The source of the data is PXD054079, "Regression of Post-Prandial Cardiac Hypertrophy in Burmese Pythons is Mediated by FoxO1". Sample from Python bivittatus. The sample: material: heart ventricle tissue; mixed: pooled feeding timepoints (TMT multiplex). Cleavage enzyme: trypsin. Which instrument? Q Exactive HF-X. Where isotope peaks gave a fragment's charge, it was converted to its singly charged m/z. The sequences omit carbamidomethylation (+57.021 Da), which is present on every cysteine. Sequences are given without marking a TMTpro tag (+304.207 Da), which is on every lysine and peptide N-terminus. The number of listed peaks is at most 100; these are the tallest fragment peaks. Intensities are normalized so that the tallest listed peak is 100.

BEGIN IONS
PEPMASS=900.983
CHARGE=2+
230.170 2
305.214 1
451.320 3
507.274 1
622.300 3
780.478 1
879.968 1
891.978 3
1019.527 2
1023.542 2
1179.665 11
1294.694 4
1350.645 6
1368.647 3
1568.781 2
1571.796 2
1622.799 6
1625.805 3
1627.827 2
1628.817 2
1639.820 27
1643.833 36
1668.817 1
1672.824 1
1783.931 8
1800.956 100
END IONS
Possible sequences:
- SDDNRESLEK | 90%
Modified residues: only the fixed ones; Formula: C62[13C]14H127N17[15N]4O28; Calculated mass: 1799.9511 Da; Intensity explained: 57%; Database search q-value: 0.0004; Source protein: UMP-CMP kinase (CMPK1, A0A9F2Q3Z9); Taxon: Python bivittatus
Fragment matches:
ion	m/z
parent	1800.96
y7	1179.67
b9	1350.65
y8	1294.69
parent-H2O++	891.98
y1	451.32
b3	622.30
cleaved tag	305.21
b2	507.27
y4	780.48